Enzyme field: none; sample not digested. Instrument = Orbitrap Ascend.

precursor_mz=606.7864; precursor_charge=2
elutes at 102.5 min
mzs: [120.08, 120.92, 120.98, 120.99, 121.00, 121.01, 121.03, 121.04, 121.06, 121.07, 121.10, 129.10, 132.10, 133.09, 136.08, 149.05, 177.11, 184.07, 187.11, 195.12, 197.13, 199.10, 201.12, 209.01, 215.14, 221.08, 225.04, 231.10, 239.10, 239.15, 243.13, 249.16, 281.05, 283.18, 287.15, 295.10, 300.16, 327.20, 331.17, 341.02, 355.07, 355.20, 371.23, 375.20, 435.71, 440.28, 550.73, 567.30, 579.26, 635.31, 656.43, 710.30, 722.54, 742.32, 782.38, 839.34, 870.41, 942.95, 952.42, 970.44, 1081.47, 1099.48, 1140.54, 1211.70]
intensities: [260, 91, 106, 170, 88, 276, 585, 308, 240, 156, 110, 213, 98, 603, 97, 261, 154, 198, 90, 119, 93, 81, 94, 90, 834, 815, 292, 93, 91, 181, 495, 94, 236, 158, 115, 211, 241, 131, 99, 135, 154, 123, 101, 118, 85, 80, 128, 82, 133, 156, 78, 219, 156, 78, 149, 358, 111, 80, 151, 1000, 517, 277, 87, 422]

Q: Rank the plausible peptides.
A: LEGMFKDMEL
Confidence: 0.99

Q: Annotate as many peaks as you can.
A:
mz,ion
132.10,y1
635.31,y5
782.38,y6
970.44,y8
1099.48,y9
243.13,b2
300.16,b3
952.42,b8
1081.47,b9
215.14,a2
120.08,imm(F)

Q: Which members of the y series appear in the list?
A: y1, y5, y6, y8 and y9.